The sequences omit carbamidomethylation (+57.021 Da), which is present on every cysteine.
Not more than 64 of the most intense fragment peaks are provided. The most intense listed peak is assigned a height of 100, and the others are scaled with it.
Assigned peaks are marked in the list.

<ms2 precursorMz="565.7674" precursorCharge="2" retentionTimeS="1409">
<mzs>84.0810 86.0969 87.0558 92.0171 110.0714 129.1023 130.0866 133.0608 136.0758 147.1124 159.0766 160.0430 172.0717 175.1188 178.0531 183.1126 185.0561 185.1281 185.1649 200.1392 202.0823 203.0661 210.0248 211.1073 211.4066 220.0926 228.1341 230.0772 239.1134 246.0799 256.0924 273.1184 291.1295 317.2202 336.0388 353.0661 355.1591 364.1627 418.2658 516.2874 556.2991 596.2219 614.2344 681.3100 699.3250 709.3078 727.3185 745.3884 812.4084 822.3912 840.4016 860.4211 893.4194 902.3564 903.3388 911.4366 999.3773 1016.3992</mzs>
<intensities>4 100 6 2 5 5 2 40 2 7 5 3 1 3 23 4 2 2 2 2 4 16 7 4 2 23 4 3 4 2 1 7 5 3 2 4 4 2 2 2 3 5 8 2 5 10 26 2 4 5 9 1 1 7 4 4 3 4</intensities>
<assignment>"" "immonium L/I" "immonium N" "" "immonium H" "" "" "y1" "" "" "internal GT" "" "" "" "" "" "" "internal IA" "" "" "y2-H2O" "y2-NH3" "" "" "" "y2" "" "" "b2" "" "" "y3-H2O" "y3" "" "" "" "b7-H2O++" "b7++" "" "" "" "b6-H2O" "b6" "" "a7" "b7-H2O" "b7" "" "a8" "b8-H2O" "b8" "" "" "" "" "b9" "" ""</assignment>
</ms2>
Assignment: HTCGGTLIASN
Estimated probability: 0.99
Chemical formula: C45H75N15O17S; Monoisotopic mass: 1129.5186 Da; Matched intensity: 70%; Backbone bonds with an ion: 6 of 10; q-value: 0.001; Peptide ends: one end was not made by the enzyme; Order not shown by the fragments: H1-T2, C3-T6

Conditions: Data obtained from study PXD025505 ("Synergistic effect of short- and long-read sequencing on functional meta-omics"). For digestion, trypsin was used. Acquisition instrument: Q Exactive HF.